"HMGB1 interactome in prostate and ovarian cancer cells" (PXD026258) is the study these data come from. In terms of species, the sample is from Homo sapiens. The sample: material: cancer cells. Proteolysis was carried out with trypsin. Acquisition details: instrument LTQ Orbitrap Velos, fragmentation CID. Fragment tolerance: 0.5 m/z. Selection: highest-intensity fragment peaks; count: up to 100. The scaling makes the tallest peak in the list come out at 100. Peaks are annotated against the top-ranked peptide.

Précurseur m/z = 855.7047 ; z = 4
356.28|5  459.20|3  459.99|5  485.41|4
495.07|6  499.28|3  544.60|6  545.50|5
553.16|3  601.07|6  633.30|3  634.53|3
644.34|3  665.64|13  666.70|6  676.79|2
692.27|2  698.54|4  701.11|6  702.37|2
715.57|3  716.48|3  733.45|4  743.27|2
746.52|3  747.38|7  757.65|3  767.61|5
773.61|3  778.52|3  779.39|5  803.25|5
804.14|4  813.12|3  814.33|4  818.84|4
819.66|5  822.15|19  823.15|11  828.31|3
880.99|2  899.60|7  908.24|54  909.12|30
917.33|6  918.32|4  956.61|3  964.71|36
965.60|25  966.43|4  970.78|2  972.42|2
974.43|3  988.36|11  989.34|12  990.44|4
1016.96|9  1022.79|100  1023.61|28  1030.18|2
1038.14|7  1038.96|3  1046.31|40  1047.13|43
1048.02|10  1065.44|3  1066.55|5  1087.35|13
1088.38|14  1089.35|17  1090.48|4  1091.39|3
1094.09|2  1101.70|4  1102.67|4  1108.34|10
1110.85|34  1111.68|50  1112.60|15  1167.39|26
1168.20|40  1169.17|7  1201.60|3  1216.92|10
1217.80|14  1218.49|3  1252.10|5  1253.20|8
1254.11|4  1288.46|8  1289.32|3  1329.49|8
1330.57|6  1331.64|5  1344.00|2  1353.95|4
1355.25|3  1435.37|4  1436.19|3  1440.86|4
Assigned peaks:
356.28,b5
665.64,b14++
822.15,y15++
908.24,y17++
964.71,y18++
974.43,y9
988.36,b11
1046.31,y19++
1087.35,b12
1110.85,y20++
1167.39,y21++
1216.92,y22++
Peptide: VGAGAPVYMAAVLEYLTAEILELAGN(deam)AARDNKK - 55%; alternatively VGAGAPVYMAAVLEYLTAEILELAGNAARDN(deam)KK - 30%; alternatively VGAGAPVYMAAVLEYLTAEILELAGNAAR(cit)DNKK - 5%
Same sequence; the site is what is uncertain.
Precursor neutral mass: 3418.790 Da